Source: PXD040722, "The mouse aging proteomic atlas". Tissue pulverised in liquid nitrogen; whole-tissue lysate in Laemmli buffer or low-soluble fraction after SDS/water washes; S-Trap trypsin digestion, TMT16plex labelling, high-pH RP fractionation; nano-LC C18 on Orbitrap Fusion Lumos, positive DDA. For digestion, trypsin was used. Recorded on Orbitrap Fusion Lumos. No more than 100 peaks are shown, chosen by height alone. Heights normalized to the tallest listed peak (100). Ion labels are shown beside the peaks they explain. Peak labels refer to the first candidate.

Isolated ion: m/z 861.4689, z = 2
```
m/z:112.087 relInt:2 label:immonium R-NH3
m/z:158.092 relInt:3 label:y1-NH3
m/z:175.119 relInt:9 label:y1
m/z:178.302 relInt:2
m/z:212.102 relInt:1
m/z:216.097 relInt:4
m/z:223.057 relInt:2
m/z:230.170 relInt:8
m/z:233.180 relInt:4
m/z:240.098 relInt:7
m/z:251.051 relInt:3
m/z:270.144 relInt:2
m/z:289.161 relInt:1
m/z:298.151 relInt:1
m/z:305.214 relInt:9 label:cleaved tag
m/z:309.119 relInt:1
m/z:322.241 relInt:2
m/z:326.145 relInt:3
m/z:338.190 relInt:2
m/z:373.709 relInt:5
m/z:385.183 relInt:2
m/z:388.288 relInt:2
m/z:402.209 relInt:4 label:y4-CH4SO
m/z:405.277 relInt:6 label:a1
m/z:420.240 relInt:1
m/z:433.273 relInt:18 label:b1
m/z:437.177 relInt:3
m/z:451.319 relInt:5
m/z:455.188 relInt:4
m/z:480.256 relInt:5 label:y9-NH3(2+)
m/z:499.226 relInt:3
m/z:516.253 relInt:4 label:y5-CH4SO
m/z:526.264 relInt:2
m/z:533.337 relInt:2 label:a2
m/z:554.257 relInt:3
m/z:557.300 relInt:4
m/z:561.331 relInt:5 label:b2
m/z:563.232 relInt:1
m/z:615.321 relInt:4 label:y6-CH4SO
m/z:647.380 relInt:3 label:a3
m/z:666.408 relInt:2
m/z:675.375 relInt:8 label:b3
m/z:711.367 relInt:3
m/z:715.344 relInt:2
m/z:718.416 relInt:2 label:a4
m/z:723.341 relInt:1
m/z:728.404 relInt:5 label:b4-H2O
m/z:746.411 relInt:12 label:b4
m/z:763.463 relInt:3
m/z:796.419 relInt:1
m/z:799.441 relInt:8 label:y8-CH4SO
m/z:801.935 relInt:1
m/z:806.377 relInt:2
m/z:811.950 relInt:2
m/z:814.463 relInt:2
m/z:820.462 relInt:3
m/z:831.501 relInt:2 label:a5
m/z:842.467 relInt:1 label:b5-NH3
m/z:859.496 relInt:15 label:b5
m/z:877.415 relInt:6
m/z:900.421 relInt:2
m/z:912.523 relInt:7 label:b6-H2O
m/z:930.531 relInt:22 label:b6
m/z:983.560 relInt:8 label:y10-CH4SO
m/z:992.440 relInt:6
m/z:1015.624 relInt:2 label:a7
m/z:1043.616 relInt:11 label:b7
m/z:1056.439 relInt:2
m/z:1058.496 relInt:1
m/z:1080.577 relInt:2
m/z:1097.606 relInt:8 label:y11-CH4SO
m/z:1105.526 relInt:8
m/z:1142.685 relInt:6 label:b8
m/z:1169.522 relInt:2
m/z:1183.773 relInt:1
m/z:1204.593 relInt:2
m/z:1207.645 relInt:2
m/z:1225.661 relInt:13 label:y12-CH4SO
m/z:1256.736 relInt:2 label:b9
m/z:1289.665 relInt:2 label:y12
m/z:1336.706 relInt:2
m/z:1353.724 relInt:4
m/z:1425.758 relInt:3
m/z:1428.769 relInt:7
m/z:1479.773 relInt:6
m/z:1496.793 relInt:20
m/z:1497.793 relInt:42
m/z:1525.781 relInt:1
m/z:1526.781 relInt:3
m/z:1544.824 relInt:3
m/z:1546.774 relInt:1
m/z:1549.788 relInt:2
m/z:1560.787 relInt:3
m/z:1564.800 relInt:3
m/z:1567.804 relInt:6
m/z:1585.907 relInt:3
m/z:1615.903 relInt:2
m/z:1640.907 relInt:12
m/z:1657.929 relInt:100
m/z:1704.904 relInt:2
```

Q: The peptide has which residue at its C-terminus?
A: R, that is, arginine.

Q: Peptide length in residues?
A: A total of 13 residues.

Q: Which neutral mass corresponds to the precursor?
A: Multiplying (m/z − 1.00728) by 2 gives a neutral mass of 1720.923 Da.

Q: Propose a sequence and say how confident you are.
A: (tmtpro)-QQNALAIVNSGM(ox)R [near certain]

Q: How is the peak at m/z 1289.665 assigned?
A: Peak at m/z 1289.665, assigned y12: the last 12 residues (QNALAIVNSGMR), charge 1+.

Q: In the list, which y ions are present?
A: y1 and y12.

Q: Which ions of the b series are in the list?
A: b1, b2, b3, b4, b5, b6, b7, b8 and b9.

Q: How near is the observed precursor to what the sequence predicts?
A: The calculated value is m/z 861.4680, and the resulting error is +1.0 ppm.